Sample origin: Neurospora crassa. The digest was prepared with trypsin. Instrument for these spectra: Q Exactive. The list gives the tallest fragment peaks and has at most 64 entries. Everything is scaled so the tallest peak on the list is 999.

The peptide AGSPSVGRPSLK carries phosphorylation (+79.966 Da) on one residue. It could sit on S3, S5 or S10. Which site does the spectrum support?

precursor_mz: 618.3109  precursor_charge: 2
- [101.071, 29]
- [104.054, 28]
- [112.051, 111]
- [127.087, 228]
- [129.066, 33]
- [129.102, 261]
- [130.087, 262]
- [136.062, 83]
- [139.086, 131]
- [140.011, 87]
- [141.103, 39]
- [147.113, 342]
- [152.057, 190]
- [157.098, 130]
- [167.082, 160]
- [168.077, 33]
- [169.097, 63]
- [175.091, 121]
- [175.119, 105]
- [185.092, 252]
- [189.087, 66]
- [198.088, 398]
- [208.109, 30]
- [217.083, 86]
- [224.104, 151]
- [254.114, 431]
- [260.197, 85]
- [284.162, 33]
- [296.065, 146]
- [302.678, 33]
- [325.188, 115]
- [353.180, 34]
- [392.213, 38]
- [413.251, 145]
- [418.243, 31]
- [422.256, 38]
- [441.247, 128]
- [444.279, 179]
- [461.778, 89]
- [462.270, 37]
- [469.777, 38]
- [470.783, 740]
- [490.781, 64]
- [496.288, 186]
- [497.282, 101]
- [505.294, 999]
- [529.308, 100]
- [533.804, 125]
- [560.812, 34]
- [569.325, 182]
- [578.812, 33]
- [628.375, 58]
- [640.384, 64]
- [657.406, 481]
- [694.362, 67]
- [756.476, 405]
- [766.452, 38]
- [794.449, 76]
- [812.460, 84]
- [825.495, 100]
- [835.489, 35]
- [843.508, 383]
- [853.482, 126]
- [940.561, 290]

Take y9++ at 470.783, y8 at 843.508 and y9 at 940.561: this evidence fits S3 and not S5. When tested against y9++ at 470.783, y6 at 657.406 and y7 at 756.476, the placement at S3 holds and the placement at S10 does not. So it is S3: AGS[Phospho]PSVGRPSLK.

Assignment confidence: 0.99
Marked peaks: [(147.113, "y1"), (260.197, "y2"), (444.279, "y4"), (657.406, "y6"), (756.476, "y7"), (843.508, "y8"), (422.256, "y8++"), (940.561, "y9"), (470.783, "y9++"), (129.066, "b2"), (296.065, "b3"), (129.102, "y1-H2O"), (130.087, "y1-NH3"), (640.384, "y6-NH3"), (825.495, "y8-H2O"), (413.251, "y8-H2O++"), (461.778, "y9-H2O++"), (462.270, "y9-NH3++"), (505.294, "y10-H3PO4++"), (533.804, "y11-H3PO4++"), (198.088, "b3-H3PO4"), (694.362, "b8-H3PO4"), (101.071, "a2"), (569.325, "p-H3PO4++"), (157.098, "internal VG"), (167.082, "internal PS-H2O"), (185.092, "internal PS"), (284.162, "internal PSV"), (497.282, "internal PSVGR")]